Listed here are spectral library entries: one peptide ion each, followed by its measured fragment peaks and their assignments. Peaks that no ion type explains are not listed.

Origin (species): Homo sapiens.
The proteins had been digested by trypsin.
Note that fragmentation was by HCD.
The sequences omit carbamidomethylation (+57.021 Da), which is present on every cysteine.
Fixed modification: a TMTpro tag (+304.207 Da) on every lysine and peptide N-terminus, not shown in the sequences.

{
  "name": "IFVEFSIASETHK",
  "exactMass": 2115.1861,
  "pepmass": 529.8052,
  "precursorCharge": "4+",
  "peaks": [[110.071, 189, "H immonium"], [120.081, 1000, "F immonium"], [173.128, 113, "internal SI-CO"], [201.123, 209, "internal SI"], [229.118, 79, "internal VE"], [294.694, 223, "y2^2"], [305.216, 132, "cleaved tag"], [345.217, 118, "y3^2"], [390.304, 91, "a1"], [418.300, 448, "b1"], [451.322, 380, "y1"], [453.255, 126, "y5^2"], [488.773, 255, "y6^2"], [545.314, 103, "y7^2"], [565.367, 719, "b2"], [588.380, 194, "y2"], [588.831, 139, "y8^2"], [636.442, 58, "a3"], [664.436, 347, "b3"], [689.426, 119, "y3"], [793.479, 315, "b4"], [905.496, 73, "y5"], [976.541, 72, "y6"]]
}
Estimated probability: 0.99